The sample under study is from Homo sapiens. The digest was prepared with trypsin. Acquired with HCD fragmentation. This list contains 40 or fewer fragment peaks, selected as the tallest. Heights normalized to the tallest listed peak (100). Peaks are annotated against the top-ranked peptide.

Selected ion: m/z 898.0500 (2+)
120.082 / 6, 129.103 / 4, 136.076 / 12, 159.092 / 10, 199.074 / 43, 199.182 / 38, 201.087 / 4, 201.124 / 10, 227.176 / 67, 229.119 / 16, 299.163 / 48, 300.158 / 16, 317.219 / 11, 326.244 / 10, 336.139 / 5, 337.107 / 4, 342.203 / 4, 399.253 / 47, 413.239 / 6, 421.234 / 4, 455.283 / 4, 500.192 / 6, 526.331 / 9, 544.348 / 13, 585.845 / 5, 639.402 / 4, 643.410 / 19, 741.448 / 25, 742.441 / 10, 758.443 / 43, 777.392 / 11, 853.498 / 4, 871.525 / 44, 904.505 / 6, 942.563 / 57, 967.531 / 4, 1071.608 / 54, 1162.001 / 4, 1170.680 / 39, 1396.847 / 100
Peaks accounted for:
129.103 → y1-H2O+
199.182 → LL-CO internal
201.087 → EA internal
201.124 → VE-CO internal
227.176 → LL internal
229.119 → VE internal
300.158 → VEA internal
317.219 → y3+
326.244 → LLV internal
342.203 → LVE internal
399.253 → b3+
413.239 → LVEA internal
544.348 → y5+
585.845 → y11++
643.410 → y6+
758.443 → y7+
871.525 → y8+
942.563 → y9+
1071.608 → y10+
1170.680 → y11+
1396.847 → y13+
ID: [Carbamyl]-ARKLLVEALDVNIGIK, very strong, 98%
Modified residues: carbamylation on the N-terminus; Theoretical neutral mass: 1794.0727 Da; Share of listed intensity explained: 74%; Backbone bonds with an ion: 9 of 15; Neutral mass: 1794.085 Da; Residues whose order the peaks leave open: A1-K3, N12-I13, G14-K16